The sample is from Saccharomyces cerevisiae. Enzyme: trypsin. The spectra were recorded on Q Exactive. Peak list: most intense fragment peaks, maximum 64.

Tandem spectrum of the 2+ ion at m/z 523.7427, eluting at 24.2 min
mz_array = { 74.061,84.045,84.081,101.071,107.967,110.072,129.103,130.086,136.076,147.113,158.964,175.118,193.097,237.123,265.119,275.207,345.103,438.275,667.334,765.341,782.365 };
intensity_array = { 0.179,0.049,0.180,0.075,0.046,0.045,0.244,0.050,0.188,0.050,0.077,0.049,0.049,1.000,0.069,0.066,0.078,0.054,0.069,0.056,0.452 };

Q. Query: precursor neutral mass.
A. With 1.00728 as the proton mass, (m/z − 1.00728) × 2 = 1045.471 Da.

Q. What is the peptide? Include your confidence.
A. TYDNDYKK (99%)

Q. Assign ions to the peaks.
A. 74.061 is a1, 84.081 is imm K-NH3, 129.103 is y1-H2O, 130.086 is y1-NH3, 136.076 is imm Y, 147.113 is y1, 237.123 is a2, 265.119 is b2, 275.207 is y2, 345.103 is int(DND), 438.275 is y3, 667.334 is y5, 765.341 is y6-NH3, 782.365 is y6